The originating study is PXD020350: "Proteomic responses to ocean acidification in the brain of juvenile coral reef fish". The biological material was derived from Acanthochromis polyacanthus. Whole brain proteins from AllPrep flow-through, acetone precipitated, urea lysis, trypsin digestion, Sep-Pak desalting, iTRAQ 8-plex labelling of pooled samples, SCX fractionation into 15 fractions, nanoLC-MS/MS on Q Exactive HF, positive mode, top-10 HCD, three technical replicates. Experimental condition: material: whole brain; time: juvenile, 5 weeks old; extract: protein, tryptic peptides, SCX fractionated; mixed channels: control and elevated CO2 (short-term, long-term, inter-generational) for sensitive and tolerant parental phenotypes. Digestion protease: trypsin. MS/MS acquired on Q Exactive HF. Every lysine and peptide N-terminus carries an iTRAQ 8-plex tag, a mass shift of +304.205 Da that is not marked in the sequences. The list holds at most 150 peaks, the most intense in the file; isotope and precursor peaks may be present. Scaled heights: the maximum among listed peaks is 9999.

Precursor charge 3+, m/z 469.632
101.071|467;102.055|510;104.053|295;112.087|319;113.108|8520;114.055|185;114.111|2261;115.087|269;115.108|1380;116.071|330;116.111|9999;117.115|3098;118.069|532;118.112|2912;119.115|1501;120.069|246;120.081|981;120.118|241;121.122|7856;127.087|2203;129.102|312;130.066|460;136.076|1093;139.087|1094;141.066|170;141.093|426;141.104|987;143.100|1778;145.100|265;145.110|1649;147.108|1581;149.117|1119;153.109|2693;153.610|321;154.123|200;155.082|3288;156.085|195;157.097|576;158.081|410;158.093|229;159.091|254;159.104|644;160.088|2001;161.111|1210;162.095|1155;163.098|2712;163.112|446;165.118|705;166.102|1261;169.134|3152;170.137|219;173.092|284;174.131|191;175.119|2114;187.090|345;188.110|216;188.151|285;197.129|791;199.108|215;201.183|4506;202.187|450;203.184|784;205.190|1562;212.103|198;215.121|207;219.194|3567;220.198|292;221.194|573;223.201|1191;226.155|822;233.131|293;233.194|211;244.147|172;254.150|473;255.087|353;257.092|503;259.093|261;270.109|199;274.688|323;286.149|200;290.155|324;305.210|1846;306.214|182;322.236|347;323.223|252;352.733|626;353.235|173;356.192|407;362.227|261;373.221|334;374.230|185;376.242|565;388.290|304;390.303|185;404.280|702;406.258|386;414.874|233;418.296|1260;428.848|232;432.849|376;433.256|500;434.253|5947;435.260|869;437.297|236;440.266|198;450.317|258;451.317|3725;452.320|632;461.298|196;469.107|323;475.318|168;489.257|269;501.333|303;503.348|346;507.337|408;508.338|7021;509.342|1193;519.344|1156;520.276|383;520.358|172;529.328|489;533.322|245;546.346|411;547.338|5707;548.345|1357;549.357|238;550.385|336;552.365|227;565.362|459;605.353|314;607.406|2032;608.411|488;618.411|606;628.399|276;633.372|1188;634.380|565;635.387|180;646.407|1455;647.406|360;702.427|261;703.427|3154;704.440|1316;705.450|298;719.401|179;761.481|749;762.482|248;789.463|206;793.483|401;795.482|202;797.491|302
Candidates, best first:
- ELVGPVGK (99%)
Monoisotopic mass: 1405.8754 Da
Bond coverage: 7 of 7
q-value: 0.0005
Protein's organism: Acanthochromis polyacanthus
Neutral mass: 1405.874 Da
Explained peaks:
ion	m/z
immonium E	102.055
tag reporter	113.108
tag reporter	114.111
tag reporter	115.108
tag reporter	116.111
tag reporter	117.115
tag reporter	118.112
tag reporter	119.115
tag reporter	120.118
tag reporter	121.122
VGP internal	254.150
whole tag	305.210
whole tag isotope	306.214
y4++	352.733
y4++ isotope	353.235
a1+	406.258
b1+	434.253
b1+ isotope	435.260
y1+	451.317
y1+ isotope	452.320
y2+	508.338
y2+ isotope	509.342
a2+	519.344
b2-H2O+	529.328
b2+	547.338
b2+ isotope	548.345
y3+	607.406
y3+ isotope	608.411
a3+	618.411
b3-H2O+	628.399
b3+	646.407
b3+ isotope	647.406
b4+	703.427
y5+	761.481
y5+ isotope	762.482